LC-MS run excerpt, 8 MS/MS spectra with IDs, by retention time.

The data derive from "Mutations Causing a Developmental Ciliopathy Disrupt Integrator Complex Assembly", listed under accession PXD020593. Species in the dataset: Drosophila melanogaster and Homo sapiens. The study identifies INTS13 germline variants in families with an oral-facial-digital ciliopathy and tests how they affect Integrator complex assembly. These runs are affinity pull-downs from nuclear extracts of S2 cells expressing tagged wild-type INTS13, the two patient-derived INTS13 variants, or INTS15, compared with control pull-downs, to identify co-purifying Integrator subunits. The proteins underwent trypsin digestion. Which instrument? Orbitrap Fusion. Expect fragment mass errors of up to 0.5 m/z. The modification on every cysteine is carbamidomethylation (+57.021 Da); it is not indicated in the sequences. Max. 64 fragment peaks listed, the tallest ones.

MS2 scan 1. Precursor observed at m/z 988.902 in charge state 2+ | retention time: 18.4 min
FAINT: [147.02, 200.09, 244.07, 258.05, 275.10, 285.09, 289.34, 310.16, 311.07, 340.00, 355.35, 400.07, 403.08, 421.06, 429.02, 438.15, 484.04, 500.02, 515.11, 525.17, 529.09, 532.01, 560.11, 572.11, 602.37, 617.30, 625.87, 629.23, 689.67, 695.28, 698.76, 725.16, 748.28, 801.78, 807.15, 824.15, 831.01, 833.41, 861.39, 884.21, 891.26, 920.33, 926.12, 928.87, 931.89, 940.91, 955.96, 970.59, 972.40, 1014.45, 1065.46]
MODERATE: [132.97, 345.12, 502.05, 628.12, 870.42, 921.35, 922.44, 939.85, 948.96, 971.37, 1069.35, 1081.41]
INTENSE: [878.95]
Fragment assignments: 921.35 is y8 | 922.44 is y8 iso1 | 1081.41 is y9 | 438.15 is y3 | 310.16 is y2 | 695.28 is y6 | 403.08 is b4 | 515.11 is b5-NH3 | 147.02 is y1 | 532.01 is b5 | 572.11 is b6-NH3 | 824.15 is y7
Top candidate: GACNEGCFCPEGTVQYK
Reliability: confident
Alternative assignments: none in contention

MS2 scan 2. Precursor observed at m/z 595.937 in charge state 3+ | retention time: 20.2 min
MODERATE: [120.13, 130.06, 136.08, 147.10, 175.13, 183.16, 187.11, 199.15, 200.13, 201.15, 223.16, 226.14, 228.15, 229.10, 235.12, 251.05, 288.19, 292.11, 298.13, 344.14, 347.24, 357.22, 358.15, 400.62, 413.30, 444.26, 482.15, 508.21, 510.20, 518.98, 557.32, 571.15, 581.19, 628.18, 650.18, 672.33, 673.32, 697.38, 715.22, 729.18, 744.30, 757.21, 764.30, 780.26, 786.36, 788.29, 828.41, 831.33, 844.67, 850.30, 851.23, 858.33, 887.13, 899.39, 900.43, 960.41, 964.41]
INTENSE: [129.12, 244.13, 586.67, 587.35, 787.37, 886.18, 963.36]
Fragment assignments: 244.13 is y2 | 787.37 is y7 | 129.12 is y1-H2O | 886.18 is b8 | 147.10 is y1 | 715.22 is b13++ | 757.21 is b7 | 672.33 is y6 | 900.43 is y8 | 444.26 is y4 | 557.32 is y5 | 887.13 is b8 iso1 | 788.29 is y7 iso1 | 729.18 is a7 | 226.14 is y2-H2O | 357.22 is y3 | 518.98 is y14+++ | 628.18 is b6 | 858.33 is y15++ | 571.15 is b5
Top candidate: ACHDSGEELDDISLPK
Reliability: confident
Alternative assignments: none in contention

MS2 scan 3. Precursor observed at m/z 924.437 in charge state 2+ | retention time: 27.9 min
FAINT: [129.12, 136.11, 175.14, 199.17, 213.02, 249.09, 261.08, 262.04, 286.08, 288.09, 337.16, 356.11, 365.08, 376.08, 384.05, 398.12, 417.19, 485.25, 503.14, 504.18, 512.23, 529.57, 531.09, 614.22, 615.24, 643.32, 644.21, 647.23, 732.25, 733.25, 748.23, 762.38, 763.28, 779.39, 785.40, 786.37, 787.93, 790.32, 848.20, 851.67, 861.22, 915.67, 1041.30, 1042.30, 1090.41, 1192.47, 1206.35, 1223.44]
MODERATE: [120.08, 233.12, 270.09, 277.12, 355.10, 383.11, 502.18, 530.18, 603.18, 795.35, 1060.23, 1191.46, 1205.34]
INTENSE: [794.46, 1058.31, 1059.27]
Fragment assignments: 1058.31 is y9 | 1059.27 is y9 iso1 | 794.46 is y14++ | 530.18 is b5 | 502.18 is a5 | 233.12 is a2 | 1205.34 is y10 | 120.08 is imm(F) | 603.18 is y10++ | 643.32 is b6 | 261.08 is b2 | 732.25 is y6 | 262.04 is y2 | 1206.35 is y10 iso1 | 615.24 is a6 | 512.23 is b5-H2O | 529.57 is y9++ | 376.08 is y3 | 790.32 is b7 | 785.40 is y14-H2O++ | 175.14 is y1 | 1041.30 is y9-NH3 | 504.18 is y4 | 531.09 is b5 iso1 | 762.38 is a7
Top candidate: LFPDGLFPNDNNQNSR
Reliability: confident
Alternative assignments: none in contention

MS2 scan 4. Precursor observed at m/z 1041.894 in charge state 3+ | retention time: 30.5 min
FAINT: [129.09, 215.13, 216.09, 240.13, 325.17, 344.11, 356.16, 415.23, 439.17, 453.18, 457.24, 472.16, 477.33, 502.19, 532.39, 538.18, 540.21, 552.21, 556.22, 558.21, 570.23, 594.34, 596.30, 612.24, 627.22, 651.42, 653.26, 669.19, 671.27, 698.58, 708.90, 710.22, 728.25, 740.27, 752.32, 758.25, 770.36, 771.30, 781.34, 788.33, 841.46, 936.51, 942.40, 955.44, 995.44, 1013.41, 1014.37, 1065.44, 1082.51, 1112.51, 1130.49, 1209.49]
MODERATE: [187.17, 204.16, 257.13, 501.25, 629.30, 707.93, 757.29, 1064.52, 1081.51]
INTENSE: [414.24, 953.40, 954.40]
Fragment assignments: 953.40 is y9 | 414.24 is y4 | 954.40 is y9 iso1 | 501.25 is y5 | 757.29 is y7 | 204.16 is y2 | 629.30 is y6 | 1064.52 is y10-NH3 | 1081.51 is y10 | 707.93 is b15++ | 215.13 is b2 | 841.46 is b18-H2O++ or b9-H2O | 770.36 is b8-H2O | 477.33 is y9++ | 415.23 is y4 iso1 | 502.19 is y5 iso1 | 740.27 is y7-NH3 | 570.23 is b6-H2O | 758.25 is y7 iso1 | 651.42 is b14++ | 788.33 is b8 | 612.24 is y6-NH3 | 671.27 is b7-H2O | 129.09 is y1-H2O | 1065.44 is y10-NH3 iso1 | 1112.51 is b12-H2O | 942.40 is b10-H2O | 594.34 is b13++ | 936.51 is y9-NH3 | 1130.49 is b12
Top candidate: TISGTQTVATAVGNLATISQQQPVQQSPLGK
Reliability: probable
Alternative assignments: none in contention

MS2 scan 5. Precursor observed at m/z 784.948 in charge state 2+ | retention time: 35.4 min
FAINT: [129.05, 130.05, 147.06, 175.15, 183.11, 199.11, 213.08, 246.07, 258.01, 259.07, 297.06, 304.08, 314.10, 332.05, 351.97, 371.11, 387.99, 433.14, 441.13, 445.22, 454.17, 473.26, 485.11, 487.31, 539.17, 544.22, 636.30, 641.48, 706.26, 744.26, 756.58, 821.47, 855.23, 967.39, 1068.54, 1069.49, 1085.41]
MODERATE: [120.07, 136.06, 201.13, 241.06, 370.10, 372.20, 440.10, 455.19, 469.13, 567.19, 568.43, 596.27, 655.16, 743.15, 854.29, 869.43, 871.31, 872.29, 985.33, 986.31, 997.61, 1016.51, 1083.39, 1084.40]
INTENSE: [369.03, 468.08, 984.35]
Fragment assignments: 997.61 is y10 | 869.43 is y8 | 241.06 is b2-H2O | 129.05 is y1-H2O | 473.26 is a4 | 147.06 is y1 | 445.22 is y4 | 1068.54 is y11 | 314.10 is y3-H2O | 544.22 is y5 or a5 | 332.05 is y3 | 756.58 is y7 | 387.99 is b3 | 259.07 is b2
Top candidate: EEELAGAILVVLANK
Reliability: probable
Alternative assignments: none in contention

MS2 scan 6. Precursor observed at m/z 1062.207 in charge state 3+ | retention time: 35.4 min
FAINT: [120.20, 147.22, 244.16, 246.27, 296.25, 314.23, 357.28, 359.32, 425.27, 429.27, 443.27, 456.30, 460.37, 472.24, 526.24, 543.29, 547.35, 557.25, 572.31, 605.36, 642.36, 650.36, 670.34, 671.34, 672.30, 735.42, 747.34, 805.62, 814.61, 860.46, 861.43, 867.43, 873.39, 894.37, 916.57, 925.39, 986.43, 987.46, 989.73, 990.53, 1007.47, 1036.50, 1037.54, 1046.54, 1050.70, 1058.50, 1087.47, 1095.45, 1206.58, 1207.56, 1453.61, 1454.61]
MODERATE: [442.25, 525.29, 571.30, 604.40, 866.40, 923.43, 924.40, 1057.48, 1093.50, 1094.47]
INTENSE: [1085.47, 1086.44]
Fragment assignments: 1085.47 is b10 | 1086.44 is b10 iso1 | 1093.50 is y11 | 923.43 is y9 | 1094.47 is y11 iso1 | 442.25 is y4-H2O | 924.40 is y9 iso1 | 866.40 is y8 | 604.40 is y6 | 1057.48 is a10 | 986.43 is b9 | 1050.70 is y20++ | 735.42 is y7 | 1206.58 is y12 | 1036.50 is y10 | 543.29 is b10++ | 246.27 is y2 | 147.22 is y1 | 359.32 is y3 | 1037.54 is y10 iso1 | 916.57 is b17++ | 867.43 is y8 iso1 | 460.37 is y4 | 547.35 is y5 | 987.46 is b9 iso1 | 1046.54 is b19++ | 814.61 is b15++ | 1207.56 is y12 iso1 | 605.36 is y6 iso1 | 873.39 is b8
Top candidate: SNTLADRDIVPSEQTFGFLGLGMMGSTIVK
Reliability: confident
Alternative assignments: none in contention

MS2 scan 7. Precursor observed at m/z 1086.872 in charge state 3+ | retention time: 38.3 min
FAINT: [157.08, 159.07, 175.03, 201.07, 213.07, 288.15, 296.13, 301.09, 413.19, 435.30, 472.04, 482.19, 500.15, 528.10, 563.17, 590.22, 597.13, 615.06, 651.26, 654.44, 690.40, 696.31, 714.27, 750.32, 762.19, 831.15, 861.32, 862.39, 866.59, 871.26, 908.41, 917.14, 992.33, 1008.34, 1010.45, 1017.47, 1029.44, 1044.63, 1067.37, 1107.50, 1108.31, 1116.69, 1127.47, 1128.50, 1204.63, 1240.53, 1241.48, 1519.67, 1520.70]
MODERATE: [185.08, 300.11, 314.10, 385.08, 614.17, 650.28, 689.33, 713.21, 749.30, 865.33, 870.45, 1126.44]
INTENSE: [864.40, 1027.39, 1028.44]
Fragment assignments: 1027.39 is y8 | 1028.44 is y8 iso1 | 864.40 is y7 | 650.28 is y5 | 870.45 is y14++ | 300.11 is b3 | 1126.44 is y9 | 749.30 is y6 | 865.33 is y7 iso1 | 185.08 is b2 | 1127.47 is y9 iso1 | 1240.53 is y10 | 750.32 is y6 iso1 | 159.07 is imm(W) | 597.13 is b6-H2O | 288.15 is y2 | 563.17 is y4 | 861.32 is y14-H2O++ | 157.08 is a2 | 831.15 is b8 | 1241.48 is y10 iso1 | 175.03 is y1 | 1010.45 is y8-NH3 or b18++ | 590.22 is b11++ | 1519.67 is b14 | 651.26 is y5 iso1 | 500.15 is a5 | 1067.37 is b19++ | 1107.50 is b20-H2O++ | 654.44 is b12++ | 528.10 is b5 | 1520.70 is b14 iso1 | 917.14 is b17++ | 435.30 is y3 | 866.59 is b16++ | 1116.69 is b20++ | 413.19 is b4
Top candidate: LADIDSSEPHLELVPDTWNVYDVSQFLR
Reliability: confident
Alternative assignments: none in contention

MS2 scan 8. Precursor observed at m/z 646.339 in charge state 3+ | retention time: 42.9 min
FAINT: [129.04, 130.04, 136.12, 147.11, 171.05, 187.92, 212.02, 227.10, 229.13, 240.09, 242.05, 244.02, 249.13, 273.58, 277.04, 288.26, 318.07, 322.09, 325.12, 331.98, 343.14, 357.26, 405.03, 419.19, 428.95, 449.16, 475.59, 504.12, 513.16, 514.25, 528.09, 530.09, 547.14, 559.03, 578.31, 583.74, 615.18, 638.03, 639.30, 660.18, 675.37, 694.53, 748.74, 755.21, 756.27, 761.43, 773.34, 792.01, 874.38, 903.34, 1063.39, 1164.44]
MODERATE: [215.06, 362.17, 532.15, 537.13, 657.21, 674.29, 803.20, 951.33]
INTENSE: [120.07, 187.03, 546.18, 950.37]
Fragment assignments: 187.03 is a2 | 950.37 is y8 | 546.18 is y5 | 120.07 is imm(F) | 215.06 is b2 | 951.33 is y8 iso1 | 803.20 is y7 | 532.15 is b5 or y9++ | 674.29 is y6 | 362.17 is y3 or b3 | 657.21 is y6-NH3 | 514.25 is b5-H2O | 547.14 is y5 iso1 | 273.58 is y5++ | 1063.39 is y9 | 874.38 is b8 | 1164.44 is y10 | 756.27 is b7-NH3 | 419.19 is b4 | 675.37 is y6 iso1 | 129.04 is y1-H2O | 773.34 is b7 | 475.59 is y8++ | 449.16 is y4 | 147.11 is y1
Top candidate: DVFGLLQTIFEQPSSQK
Reliability: confident
Alternative assignments: none in contention